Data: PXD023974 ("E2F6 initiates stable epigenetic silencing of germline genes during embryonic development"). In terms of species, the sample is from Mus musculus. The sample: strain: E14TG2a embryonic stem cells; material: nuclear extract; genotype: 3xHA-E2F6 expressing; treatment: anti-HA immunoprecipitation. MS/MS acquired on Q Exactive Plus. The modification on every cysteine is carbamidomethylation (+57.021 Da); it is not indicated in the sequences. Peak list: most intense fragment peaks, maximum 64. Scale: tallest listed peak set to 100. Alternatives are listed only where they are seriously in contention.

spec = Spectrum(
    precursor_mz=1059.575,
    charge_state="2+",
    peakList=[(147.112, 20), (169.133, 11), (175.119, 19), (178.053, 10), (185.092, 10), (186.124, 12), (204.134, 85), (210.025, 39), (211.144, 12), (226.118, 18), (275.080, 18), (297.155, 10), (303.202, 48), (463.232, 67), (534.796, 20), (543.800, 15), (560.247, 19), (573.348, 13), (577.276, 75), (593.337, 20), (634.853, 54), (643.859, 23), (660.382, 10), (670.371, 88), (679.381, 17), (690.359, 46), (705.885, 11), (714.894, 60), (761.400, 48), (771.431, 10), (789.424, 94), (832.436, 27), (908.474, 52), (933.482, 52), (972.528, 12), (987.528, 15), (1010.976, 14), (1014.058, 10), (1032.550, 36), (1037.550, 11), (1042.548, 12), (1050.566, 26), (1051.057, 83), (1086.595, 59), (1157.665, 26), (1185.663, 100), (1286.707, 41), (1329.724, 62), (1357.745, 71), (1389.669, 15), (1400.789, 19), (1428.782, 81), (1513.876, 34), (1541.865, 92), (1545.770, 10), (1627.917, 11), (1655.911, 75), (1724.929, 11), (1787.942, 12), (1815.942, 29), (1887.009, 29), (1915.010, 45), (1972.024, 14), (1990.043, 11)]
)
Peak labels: y1 at 147.112; y2-18 at 186.124; y2 at 204.134; int(NC) at 275.080; y3 at 303.202; y4 at 463.232; b10-18(2+) at 534.796; b10(2+) at 543.800; y5-17 at 560.247; b5 at 573.348; y5 at 577.276; b11(2+) at 593.337; b12-18(2+) at 634.853; b12(2+) at 643.859; b6 at 660.382; b13-18(2+) at 670.371; b13(2+) at 679.381; y6 at 690.359; b14-18(2+) at 705.885; b14(2+) at 714.894; y7 at 761.400; b15(2+) at 771.431; b7 at 789.424; y8 at 832.436; b17(2+) at 908.474; y9 at 933.482; b9 at 987.528; y10 at 1032.550; precursor-18(2+) at 1050.566; precursor-17(2+) at 1051.057; b10 at 1086.595; a11 at 1157.665; b11 at 1185.663; b12 at 1286.707; y13 at 1329.724; b13 at 1357.745; a14 at 1400.789; b14 at 1428.782; a15 at 1513.876; b15 at 1541.865; a16 at 1627.917; b16 at 1655.911; a17 at 1787.942; b17 at 1815.942; a18 at 1887.009; b18 at 1915.010; b19 at 1972.024
First choice: RVLGFSEPTVVTAALNCVGK - almost certain, 99%
Modifications: only the fixed ones
Molecular formula: C93H156N26O28S
Share of listed intensity explained: 89%
Backbone bonds with an ion: 14 of 19
Protein: U4/U6 small nuclear ribonucleoprotein Prp3 (Prpf3, Q922U1)
Residues: 21-40
Organism: Mus musculus
Measured neutral mass: 2117.135 Da
Stretches of unproven order: R1-F5, P8-T9